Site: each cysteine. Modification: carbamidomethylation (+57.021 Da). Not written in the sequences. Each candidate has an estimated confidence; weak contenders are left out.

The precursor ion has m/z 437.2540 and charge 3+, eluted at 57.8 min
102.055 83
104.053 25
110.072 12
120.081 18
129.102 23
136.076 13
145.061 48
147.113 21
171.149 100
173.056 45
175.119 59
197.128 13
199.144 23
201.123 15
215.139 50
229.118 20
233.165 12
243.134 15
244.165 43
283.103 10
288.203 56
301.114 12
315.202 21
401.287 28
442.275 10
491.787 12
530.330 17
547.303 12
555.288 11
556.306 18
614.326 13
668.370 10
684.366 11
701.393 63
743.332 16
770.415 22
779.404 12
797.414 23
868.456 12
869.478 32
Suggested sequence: VVEIVSRPDAPK
Estimated confidence: almost certain
Molecular formula: C58H100N16O18
Calculated mass: 1308.7402 Da
Mass error: +0.0 ppm
Share of listed intensity explained: 39%
Bond coverage: 7 of 11
Interpreted peaks:
102.055 83 imm. E
104.053 25 ?
110.072 12 ?
120.081 18 ?
129.102 23 y1-H2O
136.076 13 ?
145.061 48 ?
147.113 21 y1
171.149 100 a2
173.056 45 ?
175.119 59 ?
197.128 13 ?
199.144 23 b2
201.123 15 ?
215.139 50 ?
229.118 20 ?
233.165 12 ?
243.134 15 ?
244.165 43 y2
283.103 10 ?
288.203 56 ?
301.114 12 ?
315.202 21 y3
401.287 28 ?
442.275 10 ?
491.787 12 y9(2+)
530.330 17 ?
547.303 12 y10-H2O(2+)
555.288 11 ?
556.306 18 y10(2+)
614.326 13 ?
668.370 10 ?
684.366 11 ?
701.393 63 ?
743.332 16 ?
770.415 22 y7
779.404 12 ?
797.414 23 ?
868.456 12 ?
869.478 32 y8

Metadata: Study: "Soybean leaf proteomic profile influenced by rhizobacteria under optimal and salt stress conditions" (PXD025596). Organism of origin: Glycine max. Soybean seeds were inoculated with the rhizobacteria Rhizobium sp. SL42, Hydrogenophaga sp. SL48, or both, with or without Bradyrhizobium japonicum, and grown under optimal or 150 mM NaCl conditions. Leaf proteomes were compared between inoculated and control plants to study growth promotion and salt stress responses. The sample was digested using trypsin. The data come from Q Exactive HF.